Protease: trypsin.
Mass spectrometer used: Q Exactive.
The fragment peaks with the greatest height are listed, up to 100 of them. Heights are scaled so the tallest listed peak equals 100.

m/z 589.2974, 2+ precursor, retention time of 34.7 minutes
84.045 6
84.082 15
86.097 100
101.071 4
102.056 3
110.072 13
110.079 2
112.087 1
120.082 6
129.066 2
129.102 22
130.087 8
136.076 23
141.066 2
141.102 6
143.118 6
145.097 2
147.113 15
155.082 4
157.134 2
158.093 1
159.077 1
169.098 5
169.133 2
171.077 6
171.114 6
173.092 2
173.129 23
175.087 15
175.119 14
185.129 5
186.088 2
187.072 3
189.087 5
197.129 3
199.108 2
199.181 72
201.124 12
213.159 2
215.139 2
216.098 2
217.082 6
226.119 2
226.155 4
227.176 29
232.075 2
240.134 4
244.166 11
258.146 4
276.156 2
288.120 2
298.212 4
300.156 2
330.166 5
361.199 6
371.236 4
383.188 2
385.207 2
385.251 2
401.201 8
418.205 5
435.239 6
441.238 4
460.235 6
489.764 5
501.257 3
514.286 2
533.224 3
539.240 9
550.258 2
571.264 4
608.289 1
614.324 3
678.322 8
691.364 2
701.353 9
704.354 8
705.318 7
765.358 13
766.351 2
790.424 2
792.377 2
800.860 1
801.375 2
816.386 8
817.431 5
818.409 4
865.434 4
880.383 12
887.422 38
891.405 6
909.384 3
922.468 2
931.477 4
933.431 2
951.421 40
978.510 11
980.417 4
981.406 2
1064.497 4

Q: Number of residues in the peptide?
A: Length: 11 residues.

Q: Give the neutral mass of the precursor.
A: It is 1176.580 Da, since (m/z − 1.00728) × 2 gives that value.

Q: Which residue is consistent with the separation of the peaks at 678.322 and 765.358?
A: The step is 87.036; serine (S) has residue mass 87.032 and matches it.

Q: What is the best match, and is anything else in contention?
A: IIADSGADIM[Oxidation]R
Confidence in the match: 0.99

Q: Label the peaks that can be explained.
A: L/I immonium (86.097); R-NH3 immonium (112.087); y1-NH3 (158.093); y1 (175.119); a2 (199.181); int SGA (216.098); b2 (227.176); b3 (298.212); int IAD (300.156); y3 (435.239); y6-CH4SO (614.324); y6 (678.322); y7-CH4SO (701.353); y7 (765.358); y8-CH4SO (816.386); y8 (880.383); y9-CH4SO (887.422); y9 (951.421); y10 (1064.497)